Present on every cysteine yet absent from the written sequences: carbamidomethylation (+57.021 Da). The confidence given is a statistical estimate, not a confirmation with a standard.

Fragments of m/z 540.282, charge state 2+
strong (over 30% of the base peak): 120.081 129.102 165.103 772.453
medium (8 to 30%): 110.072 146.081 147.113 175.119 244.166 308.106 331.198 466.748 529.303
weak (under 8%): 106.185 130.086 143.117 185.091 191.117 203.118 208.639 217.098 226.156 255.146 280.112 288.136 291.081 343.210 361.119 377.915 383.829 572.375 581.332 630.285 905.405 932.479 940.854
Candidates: {"FCAEIKSPK": 0.99}
Mods: only the fixed ones | Elemental formula: C48H78N12O14S | Calculated mass: 1078.5481 Da | Intensity explained: 64% | Bond coverage: 6 of 8 | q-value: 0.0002 | Source protein: Selenide, water dikinase 1 (SEPHS1, P49903) | Residues: 336-344 | Taxon: Homo sapiens | Precursor neutral mass: 1078.549 Da | Order not fixed by the main ion series: A3-E4, I5-K6
Matched peaks: y1 = 147.113, y2 = 244.166, y3 = 331.198, y5 = 572.375, y7 = 772.453, y8 = 932.479, y8^2 = 466.748, b2 = 308.106, y1-H2O = 129.102, y1-NH3 = 130.086, y2-H2O = 226.156, a2 = 280.112, internal SP = 185.091, internal CAE = 361.119, Imm-F = 120.081

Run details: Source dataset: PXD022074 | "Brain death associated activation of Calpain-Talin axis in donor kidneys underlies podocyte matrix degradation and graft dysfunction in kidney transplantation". Source organism: Homo sapiens. The sample: run type: fraction series; material: kidney cortex biopsy, pooled; fraction: gel slice 15. Cleaved with trypsin. Spectra from Q Exactive HF.